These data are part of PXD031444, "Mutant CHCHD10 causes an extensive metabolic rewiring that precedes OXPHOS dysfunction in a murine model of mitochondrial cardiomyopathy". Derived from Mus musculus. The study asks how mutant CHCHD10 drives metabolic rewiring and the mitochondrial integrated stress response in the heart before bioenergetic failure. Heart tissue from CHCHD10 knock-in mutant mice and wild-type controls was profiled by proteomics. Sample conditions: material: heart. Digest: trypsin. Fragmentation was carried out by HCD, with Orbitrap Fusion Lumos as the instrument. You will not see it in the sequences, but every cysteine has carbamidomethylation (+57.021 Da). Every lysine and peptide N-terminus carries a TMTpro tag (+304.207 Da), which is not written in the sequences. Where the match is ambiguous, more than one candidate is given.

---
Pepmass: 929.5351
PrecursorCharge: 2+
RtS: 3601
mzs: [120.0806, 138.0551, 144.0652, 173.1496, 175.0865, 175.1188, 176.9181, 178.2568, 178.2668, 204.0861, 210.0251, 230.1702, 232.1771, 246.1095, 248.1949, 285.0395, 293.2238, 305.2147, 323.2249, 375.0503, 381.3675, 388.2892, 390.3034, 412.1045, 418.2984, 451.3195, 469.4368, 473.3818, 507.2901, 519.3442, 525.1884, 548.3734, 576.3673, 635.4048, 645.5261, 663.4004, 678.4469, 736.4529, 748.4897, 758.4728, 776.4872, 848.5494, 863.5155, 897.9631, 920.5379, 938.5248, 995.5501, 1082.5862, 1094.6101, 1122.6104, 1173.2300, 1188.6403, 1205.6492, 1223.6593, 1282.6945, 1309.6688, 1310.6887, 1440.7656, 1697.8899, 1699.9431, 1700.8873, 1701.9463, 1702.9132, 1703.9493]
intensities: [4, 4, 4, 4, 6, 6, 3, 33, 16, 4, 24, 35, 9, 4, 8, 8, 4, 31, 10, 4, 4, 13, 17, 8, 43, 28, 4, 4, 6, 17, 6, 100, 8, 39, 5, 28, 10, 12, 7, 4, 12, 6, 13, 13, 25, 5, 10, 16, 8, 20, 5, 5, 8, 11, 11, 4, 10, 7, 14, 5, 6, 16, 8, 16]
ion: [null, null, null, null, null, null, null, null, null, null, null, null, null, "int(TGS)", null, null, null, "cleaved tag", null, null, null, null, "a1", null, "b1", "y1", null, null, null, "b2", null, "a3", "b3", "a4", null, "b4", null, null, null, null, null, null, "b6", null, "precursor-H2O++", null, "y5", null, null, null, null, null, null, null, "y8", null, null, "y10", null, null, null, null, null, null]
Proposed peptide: LTGSSLDRWSK, likely, 65% / LTGSLSDRWSK, long shot, 25%
Two adjacent residues could be the other way round.
Measured neutral mass: 1857.056 Da